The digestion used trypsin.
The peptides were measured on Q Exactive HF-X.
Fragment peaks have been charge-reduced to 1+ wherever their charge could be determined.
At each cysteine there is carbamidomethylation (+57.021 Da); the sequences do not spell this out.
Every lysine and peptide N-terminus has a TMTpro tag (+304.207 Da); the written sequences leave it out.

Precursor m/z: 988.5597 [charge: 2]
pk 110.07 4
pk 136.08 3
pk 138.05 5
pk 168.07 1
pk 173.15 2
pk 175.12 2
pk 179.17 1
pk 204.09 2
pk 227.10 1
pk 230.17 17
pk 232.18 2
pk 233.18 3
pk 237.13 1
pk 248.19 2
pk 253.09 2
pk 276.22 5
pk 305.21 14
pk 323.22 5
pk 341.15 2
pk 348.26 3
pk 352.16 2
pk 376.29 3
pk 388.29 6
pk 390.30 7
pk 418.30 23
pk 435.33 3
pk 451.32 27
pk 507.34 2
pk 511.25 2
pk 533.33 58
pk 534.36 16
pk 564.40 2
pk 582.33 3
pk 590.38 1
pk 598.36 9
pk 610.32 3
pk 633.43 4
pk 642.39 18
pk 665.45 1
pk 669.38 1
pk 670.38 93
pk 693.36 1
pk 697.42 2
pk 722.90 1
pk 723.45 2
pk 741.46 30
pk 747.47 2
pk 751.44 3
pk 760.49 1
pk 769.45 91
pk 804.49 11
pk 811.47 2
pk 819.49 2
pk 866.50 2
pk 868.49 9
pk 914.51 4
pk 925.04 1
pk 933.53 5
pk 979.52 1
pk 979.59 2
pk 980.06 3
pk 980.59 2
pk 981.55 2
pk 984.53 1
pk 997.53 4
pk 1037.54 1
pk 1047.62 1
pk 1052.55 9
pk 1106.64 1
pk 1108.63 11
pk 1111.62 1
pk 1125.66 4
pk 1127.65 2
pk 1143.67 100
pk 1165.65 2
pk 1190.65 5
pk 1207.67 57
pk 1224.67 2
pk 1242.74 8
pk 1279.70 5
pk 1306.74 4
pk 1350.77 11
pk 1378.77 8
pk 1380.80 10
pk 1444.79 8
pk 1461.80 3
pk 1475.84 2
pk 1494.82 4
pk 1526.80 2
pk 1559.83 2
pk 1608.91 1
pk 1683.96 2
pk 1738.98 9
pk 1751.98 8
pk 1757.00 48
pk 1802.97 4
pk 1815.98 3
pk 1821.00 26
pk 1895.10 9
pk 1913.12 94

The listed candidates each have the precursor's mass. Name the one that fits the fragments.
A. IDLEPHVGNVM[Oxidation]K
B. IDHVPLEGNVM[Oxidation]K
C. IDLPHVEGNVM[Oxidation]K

B fits best.

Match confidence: firm
Interpreted peaks:
imm(H)	110.07
int HV	237.13
int DH	253.09
cleaved tag	305.21
int DHV	352.16
a1	390.30
b1	418.30
y1	451.32
int PLEGN	511.25
b2	533.33
y2-CH4SO	534.36
y2	598.36
int PLEGNV	610.32
y3-CH4SO	633.43
a3	642.39
b3	670.38
y3	697.42
a4	741.46
y4-CH4SO	747.47
b4-H2O	751.44
b4	769.45
y5-CH4SO	804.49
y4	811.47
b5	866.50
y5	868.49
y6-CH4SO	933.53
y6-H2O	979.52
b6	979.59
y6	997.53
b7	1108.63
y8-CH4SO	1143.67
b8	1165.65
y8-NH3	1190.65
y8	1207.67
y9-CH4SO	1242.74
b9	1279.70
y9	1306.74
a10	1350.77
b10	1378.77
b11-CH4SO	1461.80
y11-CH4SO	1494.82